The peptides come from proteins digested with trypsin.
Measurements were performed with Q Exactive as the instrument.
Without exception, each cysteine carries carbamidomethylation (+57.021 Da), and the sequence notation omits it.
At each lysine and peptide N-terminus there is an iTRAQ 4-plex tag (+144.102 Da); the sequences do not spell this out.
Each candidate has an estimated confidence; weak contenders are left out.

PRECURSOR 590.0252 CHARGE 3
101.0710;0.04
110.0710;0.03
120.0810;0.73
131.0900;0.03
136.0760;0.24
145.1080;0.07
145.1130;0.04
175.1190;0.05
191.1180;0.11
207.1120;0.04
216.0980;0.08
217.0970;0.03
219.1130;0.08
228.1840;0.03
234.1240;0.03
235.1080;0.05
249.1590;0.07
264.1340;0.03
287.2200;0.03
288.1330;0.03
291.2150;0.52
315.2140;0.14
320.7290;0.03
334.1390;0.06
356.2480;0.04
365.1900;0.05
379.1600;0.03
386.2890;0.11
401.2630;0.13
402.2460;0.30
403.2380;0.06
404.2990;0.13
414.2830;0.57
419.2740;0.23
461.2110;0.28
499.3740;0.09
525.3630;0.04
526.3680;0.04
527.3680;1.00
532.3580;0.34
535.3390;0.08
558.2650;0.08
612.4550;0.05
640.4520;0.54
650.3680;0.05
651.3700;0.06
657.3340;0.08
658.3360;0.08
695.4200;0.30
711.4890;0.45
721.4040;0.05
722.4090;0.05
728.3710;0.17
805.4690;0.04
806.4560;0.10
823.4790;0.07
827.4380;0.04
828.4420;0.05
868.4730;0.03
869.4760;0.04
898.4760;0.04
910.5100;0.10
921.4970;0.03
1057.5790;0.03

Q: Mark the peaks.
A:
y1+: 291.22
y2+: 419.27
y3+: 532.36
y4+: 695.42
y5+: 823.48
y6+: 910.51
y7+: 1057.58
b2+: 315.21
b3+: 414.28
b4+: 527.37
b5+: 640.45
b6+: 711.49
y2-H2O+: 401.26
y2-NH3+: 402.25
y5-NH3+: 806.46
a2+: 287.22
a3+: 386.29
a4+: 499.37
a5+: 612.46
internal AF-CO: 191.12
internal FS-CO: 207.11
internal SQ: 216.10
internal FS-H2O: 217.10
internal AF: 219.11
internal FS: 235.11
internal SQY: 379.16
immonium Q: 101.07
immonium F: 120.08
immonium Y: 136.08
cleaved tag: 145.11

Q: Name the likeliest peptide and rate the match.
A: GLVLIAFSQYLQK - very strong, 99%

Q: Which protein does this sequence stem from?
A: Albumin (Alb, P07724), residues 45 to 57.

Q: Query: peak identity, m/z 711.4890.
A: Identity of m/z 711.4890: b6+ - the first 6 residues (GLVLIA), charge 1+.

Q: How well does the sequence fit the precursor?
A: Taking 590.0252 as the calculated m/z, the error equals 0.0 ppm.